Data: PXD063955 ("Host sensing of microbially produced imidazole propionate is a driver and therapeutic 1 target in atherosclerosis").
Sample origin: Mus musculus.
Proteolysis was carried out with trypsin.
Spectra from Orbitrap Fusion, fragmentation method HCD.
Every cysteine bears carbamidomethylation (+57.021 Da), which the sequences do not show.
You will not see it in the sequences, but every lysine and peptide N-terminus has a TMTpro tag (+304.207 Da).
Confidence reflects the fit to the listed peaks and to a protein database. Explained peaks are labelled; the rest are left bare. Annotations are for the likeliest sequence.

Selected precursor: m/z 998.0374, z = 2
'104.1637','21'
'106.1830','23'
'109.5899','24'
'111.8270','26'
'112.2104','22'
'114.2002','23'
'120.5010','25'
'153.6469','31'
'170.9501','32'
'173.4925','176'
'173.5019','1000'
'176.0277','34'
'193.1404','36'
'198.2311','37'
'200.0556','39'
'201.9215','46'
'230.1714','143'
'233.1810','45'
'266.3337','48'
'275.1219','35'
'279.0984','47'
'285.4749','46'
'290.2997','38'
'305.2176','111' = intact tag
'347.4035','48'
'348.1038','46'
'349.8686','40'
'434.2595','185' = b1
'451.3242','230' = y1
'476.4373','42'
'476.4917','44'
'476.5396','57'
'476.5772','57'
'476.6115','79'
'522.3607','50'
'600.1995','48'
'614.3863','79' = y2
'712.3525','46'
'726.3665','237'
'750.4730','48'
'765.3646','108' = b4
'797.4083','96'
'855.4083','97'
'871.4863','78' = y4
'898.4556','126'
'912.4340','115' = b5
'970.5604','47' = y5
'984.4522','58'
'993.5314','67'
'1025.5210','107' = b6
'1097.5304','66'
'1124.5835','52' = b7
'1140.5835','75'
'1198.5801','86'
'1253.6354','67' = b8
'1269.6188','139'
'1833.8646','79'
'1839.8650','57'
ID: ESEDFIVEQYK
Match confidence: 99%
Also possible: none found
Modifications: only the fixed ones; Elemental formula: C78[13C]14H141N15[15N]4O29; Precursor error: +5.5 ppm; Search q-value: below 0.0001; Protein match: DNA replication licensing factor MCM6 (Mcm6, P97311); Order taken from the database: S2-D4